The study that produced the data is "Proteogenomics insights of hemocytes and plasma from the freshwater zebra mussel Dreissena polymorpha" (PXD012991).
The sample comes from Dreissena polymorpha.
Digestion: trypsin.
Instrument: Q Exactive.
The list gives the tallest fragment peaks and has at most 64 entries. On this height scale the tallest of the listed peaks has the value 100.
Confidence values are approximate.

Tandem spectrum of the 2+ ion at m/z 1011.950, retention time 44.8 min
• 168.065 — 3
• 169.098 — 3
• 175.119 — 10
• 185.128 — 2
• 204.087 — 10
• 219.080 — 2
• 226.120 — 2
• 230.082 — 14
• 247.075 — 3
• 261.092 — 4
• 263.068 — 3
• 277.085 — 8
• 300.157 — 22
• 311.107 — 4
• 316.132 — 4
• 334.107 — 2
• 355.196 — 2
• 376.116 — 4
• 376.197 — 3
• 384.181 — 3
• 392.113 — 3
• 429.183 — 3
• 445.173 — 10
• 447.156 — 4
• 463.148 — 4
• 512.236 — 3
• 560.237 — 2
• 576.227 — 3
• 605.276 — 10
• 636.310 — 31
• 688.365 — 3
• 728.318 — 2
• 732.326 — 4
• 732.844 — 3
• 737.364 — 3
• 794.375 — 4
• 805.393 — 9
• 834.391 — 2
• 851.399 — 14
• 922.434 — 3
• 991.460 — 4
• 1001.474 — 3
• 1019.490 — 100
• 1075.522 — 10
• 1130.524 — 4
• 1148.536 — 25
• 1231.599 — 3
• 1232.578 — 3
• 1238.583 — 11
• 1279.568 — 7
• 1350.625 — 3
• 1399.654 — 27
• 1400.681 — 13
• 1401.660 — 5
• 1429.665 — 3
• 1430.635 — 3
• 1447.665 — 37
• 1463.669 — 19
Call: IADM[Oxidation]EPAMEPAGGTPYSNR (prob. 99%)
Formula: C84H131N23O31S2
Calculated mass: 2021.8823 Da
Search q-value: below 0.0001
Order taken from the database: I1-A2, M4-E5, P15-Y16, S17-N18
Peak labels:
mz,ion
175.119,y1
376.197,y3
636.310,y5
737.364,y6
794.375,y7
851.399,y8
922.434,y9
1019.490,y10
1148.536,y11
1279.568,y12
1350.625,y13
1447.665,y14
185.128,b2
300.157,b3
576.227,b5
1001.474,y10-H2O
1130.524,y11-H2O
1429.665,y14-H2O
1430.635,y14-NH3
429.183,b4-H2O
512.236,b5-CH4SO
169.098,internal-PA
226.120,internal-PAG
261.092,internal-ME
263.068,internal-DM[Oxidation]
277.085,internal-M[Oxidation]E
334.107,internal-ADM[Oxidation]
392.113,internal-DM[Oxidation]E
445.173,internal-M[Oxidation]EPA
463.148,internal-ADM[Oxidation]E